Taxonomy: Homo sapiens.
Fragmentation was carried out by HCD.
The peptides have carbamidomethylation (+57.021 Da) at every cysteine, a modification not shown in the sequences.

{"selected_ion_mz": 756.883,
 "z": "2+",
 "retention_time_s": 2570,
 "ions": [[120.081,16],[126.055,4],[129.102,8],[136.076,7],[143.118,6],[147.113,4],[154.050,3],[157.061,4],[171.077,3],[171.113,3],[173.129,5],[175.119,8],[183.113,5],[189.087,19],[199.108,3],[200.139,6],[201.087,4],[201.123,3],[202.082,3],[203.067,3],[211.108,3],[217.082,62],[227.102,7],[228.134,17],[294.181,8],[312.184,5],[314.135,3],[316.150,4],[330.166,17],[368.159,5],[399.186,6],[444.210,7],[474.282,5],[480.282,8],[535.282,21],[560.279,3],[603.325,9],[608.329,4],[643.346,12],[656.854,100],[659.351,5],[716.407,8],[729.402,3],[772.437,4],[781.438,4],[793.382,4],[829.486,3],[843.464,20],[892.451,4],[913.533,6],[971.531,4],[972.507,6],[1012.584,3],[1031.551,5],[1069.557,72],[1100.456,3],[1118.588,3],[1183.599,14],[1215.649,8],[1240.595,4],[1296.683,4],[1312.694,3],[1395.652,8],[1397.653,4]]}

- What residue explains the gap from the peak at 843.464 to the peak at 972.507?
  The gap is 129.043, which matches glutamate (E), residue mass 129.043.

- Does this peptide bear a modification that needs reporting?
  Nope.

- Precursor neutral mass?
  The value is 1511.751 Da, the product of (m/z − 1.00728) and 2.

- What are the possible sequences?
  SELNPESIYSVFK (prob. 99%)

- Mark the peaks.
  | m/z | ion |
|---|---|
| 1069.557 | y9 |
| 217.082 | b2 |
| 535.282 | y9²⁺ |
| 843.464 | y7 |
| 189.087 | a2 |
| 330.166 | b3 |
| 228.134 | int. LN |
| 120.081 | imm F |
| 1183.599 | y10 |
| 643.346 | y5 |
| 129.102 | y1-H2O |
| 480.282 | y4 |
| 294.181 | y2 |
| 136.076 | imm Y |
| 444.210 | b4 |
| 227.102 | int. PE |
| 972.507 | y8 |
| 200.139 | int. LN-CO |
| 183.113 | int. SI-H2O |
| 173.129 | int. SI-CO |
| 147.113 | y1 |
| 1296.683 | y11 |
| 201.123 | int. SI |
| 199.108 | int. PE-CO |
| 314.135 | int. PES |

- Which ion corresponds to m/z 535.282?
  The ion y9²⁺ accounts for m/z 535.282: the last 9 residues (PESIYSVFK), charge 2+.